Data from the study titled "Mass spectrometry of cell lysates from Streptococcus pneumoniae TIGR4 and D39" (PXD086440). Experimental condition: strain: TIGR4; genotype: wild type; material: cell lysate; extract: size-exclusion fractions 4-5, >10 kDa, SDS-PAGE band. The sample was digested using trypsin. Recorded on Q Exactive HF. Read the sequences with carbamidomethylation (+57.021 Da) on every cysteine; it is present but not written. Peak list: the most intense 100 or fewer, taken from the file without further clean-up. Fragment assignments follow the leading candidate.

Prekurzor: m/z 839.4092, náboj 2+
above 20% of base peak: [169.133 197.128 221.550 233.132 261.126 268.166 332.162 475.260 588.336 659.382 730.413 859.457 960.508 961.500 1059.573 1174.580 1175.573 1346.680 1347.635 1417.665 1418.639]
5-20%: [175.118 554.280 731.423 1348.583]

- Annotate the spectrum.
  175.118 [y1+] | 475.260 [y4+] | 588.336 [y5+] | 659.382 [y6+] | 730.413 [y7+] | 859.457 [y8+] | 960.508 [y9+] | 1059.573 [y10+] | 1417.665 [y14+] | 261.126 [b2+] | 332.162 [b3+] | 197.128 [b2-CH4SO+] | 268.166 [b3-CH4SO+] | 233.132 [a2+] | 731.423 [y7+ 13C]

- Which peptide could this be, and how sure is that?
  M[Oxidation]LAGDDVTEAALTQAR
Conf.: 99%

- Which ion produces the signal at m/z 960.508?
  The signal at m/z 960.508 corresponds to y9+, namely the last 9 residues (TEAALTQAR), charge 1+.

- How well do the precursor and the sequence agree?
  Calculated m/z: 839.4093; error: -0.1 ppm.

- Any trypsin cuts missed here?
  Count: 0.